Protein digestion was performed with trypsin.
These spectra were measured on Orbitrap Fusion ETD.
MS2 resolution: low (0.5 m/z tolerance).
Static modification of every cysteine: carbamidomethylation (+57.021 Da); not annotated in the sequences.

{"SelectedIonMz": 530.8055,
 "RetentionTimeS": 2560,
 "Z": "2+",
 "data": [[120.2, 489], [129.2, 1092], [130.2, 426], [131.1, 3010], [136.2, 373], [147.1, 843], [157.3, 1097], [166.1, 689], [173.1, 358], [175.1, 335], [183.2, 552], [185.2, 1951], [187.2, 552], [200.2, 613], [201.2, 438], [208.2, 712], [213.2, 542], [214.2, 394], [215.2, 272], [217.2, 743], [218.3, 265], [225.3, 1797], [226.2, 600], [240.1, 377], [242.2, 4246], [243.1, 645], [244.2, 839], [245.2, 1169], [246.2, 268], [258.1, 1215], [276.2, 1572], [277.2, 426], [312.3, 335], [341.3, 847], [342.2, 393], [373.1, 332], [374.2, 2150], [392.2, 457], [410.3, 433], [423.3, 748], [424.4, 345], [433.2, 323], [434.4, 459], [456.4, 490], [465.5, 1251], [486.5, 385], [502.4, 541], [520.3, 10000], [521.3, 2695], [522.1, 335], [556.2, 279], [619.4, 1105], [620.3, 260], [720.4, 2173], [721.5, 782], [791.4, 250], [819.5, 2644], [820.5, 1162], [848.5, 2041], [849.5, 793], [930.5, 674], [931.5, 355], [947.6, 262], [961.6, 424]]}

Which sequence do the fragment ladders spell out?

Neutral mass 1059.596 Da (precursor m/z 530.8055, 2+).

Here is the y series, read from the C-terminus and starting from water plus a proton (19.018):
y1 147.1: +128.1 = K/Q
y2 276.2: +129.1 = E
y3 423.3: +147.1 = F
y4 520.3: +97.0 = P
y5 619.4: +99.1 = V
y6 720.4: +101.0 = T
y7 819.5: +99.1 = V
y8 947.6: +128.1 = K/Q
Spacing between the final y ion and MH+: 113.0 = L/I

From the N-terminus, the b series, with one proton (1.007) as its origin:
b2 242.2: +241.2 = a gap (could be K/Q + L/I, in either order)
b3 341.3: +99.1 = V

The spectrum is assigned to IQVTVPFEK, calculated mass 1059.596 Da. The steps do not tell L from I or K from Q, so the letters chosen there are not shown by the ladders.

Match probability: 0.99
Fragment ions:
147.1 → y1
276.2 → y2
423.3 → y3
520.3 → y4
619.4 → y5
720.4 → y6
819.5 → y7
410.3 → y7^2
947.6 → y8
242.2 → b2
341.3 → b3
129.2 → y1-H2O
258.1 → y2-H2O
502.4 → y4-H2O
930.5 → y8-NH3
465.5 → y8-H2O^2
225.3 → b2-NH3
120.2 → immonium F
521.3 → y4 iso1
721.5 → y6 iso1
820.5 → y7 iso1
931.5 → y8-NH3 iso1